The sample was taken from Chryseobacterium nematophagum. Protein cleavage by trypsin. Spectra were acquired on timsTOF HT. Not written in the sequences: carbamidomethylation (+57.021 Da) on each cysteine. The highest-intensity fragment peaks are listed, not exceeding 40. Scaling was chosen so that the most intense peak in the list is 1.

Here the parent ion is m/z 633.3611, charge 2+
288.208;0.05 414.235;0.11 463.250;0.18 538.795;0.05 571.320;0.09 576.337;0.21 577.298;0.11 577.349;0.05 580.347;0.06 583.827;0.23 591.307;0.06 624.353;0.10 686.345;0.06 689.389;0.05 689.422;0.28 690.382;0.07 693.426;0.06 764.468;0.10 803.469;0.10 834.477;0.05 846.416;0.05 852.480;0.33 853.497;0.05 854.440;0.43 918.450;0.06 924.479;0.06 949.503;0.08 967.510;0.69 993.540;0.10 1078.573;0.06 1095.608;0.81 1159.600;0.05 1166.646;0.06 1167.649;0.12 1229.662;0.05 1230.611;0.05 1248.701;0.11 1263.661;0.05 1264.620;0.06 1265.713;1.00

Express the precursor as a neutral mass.
First m/z − 1.00728, then × 2: 1264.708 Da.

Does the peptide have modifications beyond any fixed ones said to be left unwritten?
Yes, this peptide carries deamidation on N4.

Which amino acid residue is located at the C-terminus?
Lysine, K.

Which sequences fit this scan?
VAKN[+0.9840]YILGGTTK [99%]

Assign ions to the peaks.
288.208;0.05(none) 414.235;0.11(b4) 463.250;0.18(y5) 538.795;0.05(none) 571.320;0.09(none) 576.337;0.21(y6) 577.298;0.11(b5) 577.349;0.05(none) 580.347;0.06(none) 583.827;0.23(y11^2+) 591.307;0.06(none) 624.353;0.10(prec-H2O^2+) 686.345;0.06(none) 689.389;0.05(none) 689.422;0.28(y7) 690.382;0.07(b6) 693.426;0.06(none) 764.468;0.10(none) 803.469;0.10(b7) 834.477;0.05(y8-H2O) 846.416;0.05(none) 852.480;0.33(y8) 853.497;0.05(none) 854.440;0.43(none) 918.450;0.06(none) 924.479;0.06(none) 949.503;0.08(y9-H2O) 967.510;0.69(y9) 993.540;0.10(none) 1078.573;0.06(y10-NH3) 1095.608;0.81(y10) 1159.600;0.05(none) 1166.646;0.06(y11) 1167.649;0.12(none) 1229.662;0.05(none) 1230.611;0.05(none) 1248.701;0.11(none) 1263.661;0.05(none) 1264.620;0.06(none) 1265.713;1.00(prec)